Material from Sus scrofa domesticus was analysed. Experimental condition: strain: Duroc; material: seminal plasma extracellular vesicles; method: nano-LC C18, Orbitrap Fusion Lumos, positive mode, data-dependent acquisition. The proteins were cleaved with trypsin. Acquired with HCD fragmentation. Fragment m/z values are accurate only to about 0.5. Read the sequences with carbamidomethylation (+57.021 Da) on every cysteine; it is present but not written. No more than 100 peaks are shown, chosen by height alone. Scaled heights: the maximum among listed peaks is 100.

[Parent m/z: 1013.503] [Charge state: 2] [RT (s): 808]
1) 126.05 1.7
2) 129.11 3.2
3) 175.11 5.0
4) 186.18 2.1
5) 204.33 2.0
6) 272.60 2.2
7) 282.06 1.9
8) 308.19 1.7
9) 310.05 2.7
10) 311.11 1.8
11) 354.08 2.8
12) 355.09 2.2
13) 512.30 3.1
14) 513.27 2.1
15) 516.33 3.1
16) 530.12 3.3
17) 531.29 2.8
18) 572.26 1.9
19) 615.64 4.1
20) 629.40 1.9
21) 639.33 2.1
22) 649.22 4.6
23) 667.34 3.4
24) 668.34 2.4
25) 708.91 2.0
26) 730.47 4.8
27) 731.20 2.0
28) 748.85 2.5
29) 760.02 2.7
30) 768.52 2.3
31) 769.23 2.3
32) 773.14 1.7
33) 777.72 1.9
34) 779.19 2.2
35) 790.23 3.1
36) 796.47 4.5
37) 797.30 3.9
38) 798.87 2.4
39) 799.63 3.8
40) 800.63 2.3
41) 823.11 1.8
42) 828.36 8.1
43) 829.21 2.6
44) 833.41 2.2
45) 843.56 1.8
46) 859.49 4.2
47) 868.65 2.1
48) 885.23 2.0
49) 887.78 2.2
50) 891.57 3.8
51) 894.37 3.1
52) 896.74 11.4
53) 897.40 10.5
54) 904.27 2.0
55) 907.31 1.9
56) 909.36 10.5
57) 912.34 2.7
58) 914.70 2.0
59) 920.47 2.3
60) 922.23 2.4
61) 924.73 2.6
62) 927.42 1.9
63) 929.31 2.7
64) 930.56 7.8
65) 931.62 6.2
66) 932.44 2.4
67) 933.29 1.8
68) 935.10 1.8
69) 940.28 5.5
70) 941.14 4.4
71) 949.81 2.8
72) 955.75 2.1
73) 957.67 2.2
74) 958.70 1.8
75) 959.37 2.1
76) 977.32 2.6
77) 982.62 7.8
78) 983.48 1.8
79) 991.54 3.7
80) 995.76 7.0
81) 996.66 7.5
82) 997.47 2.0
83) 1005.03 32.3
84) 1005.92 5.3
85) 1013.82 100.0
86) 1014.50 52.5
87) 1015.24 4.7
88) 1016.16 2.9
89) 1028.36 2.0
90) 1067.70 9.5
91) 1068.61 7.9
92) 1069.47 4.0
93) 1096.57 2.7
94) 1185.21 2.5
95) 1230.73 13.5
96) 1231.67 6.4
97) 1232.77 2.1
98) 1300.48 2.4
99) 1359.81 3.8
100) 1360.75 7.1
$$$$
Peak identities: [(175.11, "y1"), (516.33, "y4"), (629.40, "y5"), (730.47, "y6"), (859.49, "y7"), (930.56, "y8"), (1067.70, "y9"), (1230.73, "y10"), (1359.81, "y11"), (799.63, "y13++"), (896.74, "y15++"), (940.28, "y16++"), (667.34, "b6"), (796.47, "b7"), (959.37, "b8"), (1096.57, "b9"), (512.30, "b5-H2O"), (639.33, "a6"), (768.52, "a7"), (1068.61, "y9 isotope"), (1231.67, "y10 isotope")]
Peptide: FSHGTHEYHAETIKNVR, probability 99%
PTMs: none
Theoretical neutral mass: 2024.9817 Da
Matched intensity: 21%
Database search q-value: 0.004
Taxon: Sus scrofa
Neutral mass: 2024.991 Da
Peptide ends: one end was not made by the enzyme
Residues whose order the peaks leave open: H3-G4, T5-H6, K14-V16